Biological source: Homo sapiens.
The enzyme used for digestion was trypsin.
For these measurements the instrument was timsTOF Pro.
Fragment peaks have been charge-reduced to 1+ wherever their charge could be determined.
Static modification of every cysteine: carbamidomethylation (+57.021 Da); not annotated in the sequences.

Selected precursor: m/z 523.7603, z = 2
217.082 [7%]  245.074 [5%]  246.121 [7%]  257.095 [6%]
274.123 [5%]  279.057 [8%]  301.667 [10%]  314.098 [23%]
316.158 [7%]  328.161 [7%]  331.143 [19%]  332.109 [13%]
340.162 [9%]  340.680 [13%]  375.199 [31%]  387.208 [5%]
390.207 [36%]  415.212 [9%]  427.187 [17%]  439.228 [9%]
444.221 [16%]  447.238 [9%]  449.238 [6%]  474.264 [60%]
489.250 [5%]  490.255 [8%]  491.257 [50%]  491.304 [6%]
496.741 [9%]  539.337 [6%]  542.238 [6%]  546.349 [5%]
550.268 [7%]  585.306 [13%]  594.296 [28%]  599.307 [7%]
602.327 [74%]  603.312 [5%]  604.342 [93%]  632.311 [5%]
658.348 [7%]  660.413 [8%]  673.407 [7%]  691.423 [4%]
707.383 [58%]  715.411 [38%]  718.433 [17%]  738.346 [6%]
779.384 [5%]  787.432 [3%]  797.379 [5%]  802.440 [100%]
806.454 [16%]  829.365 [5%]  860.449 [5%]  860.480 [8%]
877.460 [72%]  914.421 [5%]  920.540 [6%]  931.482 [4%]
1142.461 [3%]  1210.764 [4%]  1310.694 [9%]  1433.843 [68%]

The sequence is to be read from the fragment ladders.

Since the precursor at m/z 523.7603 has charge 2+, its neutral mass is 1045.506 Da.

y series | from C-terminus | start H2O + H+ (19.018):
y? 375.199: +356.181 = an open gap
y? 474.264: +99.065 = V
y? 602.327: +128.063 = Q
y? 715.411: +113.084 = L/I
y? 802.440: +87.029 = S
y? 931.482: +129.042 = E
Mass difference, last y ion to MH+: 115.03 = D

Start at 1.007 (a proton) and follow the b series from the N-terminus:
b2 245.074: +244.067 = possibly D + E (order not shown)
b3 332.109: +87.035 = S

Result: DESLQV[gap 356.181], incomplete where a mass is shown. L = Leu or Ile.

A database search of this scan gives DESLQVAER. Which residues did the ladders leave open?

356.181 Da is AER, whose residues add up to 356.181.
Its calculated mass is 1045.504 Da, and the precursor gives 1045.506.

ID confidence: high
Peaks accounted for: {"a2": 217.082, "b2": 245.074, "y5++": 301.667, "b3-H2O": 314.098, "b3": 332.109, "y3": 375.199, "b4-H2O": 427.187, "y4": 474.264, "y5-NH3": 585.306, "y5": 602.327, "y6": 715.411, "y7": 802.440, "y8": 931.482}